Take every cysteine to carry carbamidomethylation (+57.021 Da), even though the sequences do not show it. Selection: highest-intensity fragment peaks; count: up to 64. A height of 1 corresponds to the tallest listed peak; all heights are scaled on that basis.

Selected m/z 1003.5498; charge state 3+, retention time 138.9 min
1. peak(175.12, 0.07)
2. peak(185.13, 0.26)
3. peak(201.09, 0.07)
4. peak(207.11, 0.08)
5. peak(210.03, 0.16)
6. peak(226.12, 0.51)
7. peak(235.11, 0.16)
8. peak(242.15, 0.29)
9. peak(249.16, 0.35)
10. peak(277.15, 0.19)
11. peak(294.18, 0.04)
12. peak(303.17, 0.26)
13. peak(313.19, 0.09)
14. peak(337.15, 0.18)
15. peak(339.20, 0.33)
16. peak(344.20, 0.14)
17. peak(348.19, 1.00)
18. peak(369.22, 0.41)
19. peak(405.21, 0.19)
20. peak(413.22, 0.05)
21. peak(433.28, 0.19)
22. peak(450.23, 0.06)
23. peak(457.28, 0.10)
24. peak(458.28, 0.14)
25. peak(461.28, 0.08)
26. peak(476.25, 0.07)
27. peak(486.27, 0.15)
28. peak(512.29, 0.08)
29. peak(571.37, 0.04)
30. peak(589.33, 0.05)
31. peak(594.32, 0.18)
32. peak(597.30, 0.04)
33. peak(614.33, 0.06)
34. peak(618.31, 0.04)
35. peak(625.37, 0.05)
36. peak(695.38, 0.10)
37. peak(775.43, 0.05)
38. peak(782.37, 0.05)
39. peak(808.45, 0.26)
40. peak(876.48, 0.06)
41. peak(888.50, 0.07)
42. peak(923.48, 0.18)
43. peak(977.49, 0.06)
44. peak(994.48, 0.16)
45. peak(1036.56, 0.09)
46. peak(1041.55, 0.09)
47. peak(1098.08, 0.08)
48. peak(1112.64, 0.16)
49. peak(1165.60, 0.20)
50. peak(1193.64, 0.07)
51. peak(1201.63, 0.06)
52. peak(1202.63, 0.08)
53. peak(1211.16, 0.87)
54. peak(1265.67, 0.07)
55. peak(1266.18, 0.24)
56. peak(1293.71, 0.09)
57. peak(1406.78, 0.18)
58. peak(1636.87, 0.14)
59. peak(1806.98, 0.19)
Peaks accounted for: {"594.32": "y5", "695.38": "y6 +T", "808.45": "y7 +L", "923.48": "y8 +D", "1036.56": "y9 +L", "1165.60": "y10 +E", "1293.71": "y11 +K", "1406.78": "y12 +L", "1636.87": "y14 +TE", "1806.98": "y16 +GL", "1041.55": "y18++ +FQ", "1098.08": "y19++ +L", "185.13": "b2 +LA", "348.19": "b3 +Y", "461.28": "b4 +L", "589.33": "b5 +Q", "1201.63": "y21-H2O++", "1265.67": "y22-H2O++", "1266.18": "y22-NH3++", "433.28": "a4", "339.20": "int LQP", "405.21": "int YLQ", "476.25": "int AYLQ", "486.27": "int PQLF", "614.33": "int PQLFQ"}
Possible sequences:
1) LAYLQPQLFQGLTELKELDLTGNYLK	99%
Formula: C140H222N32O41
Error: +0.2 ppm
Intensity explained: 46%
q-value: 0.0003
Order taken from the database: L1-A2, P6-Q7, F9-Q10, G11-L12, T13-E14, G22-K26

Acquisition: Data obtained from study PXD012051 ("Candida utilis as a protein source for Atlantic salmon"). This one is from Salmo salar. The sample: material: blood plasma. Digested with trypsin. Run on Q Exactive.